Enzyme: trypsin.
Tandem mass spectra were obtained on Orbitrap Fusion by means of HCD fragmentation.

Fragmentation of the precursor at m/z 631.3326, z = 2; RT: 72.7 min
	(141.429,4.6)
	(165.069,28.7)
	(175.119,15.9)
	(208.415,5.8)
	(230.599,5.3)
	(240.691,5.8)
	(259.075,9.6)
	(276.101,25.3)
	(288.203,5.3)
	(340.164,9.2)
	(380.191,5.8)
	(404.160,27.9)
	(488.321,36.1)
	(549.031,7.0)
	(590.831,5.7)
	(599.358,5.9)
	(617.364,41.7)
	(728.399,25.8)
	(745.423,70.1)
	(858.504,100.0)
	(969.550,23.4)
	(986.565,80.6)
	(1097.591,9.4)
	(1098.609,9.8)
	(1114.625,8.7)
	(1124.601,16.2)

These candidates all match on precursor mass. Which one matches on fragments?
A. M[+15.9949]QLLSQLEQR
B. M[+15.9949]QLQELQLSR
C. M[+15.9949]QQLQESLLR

Option C. The b and y ion matches total 4 for A, 5 for B and 10 for C.

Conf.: 99%
Fragment annotation: y_1 = 175.119, y_2 = 288.203, y_4 = 488.321, y_5 = 617.364, y_6 = 745.423, y_7 = 858.504, y_8 = 986.565, y_9 = 1114.625, b_2 = 276.101, b_3 = 404.160, y_5-H2O = 599.358, y_6-NH3 = 728.399, y_9-NH3 = 1097.591, b_2-NH3 = 259.075, b_3-CH4SO = 340.164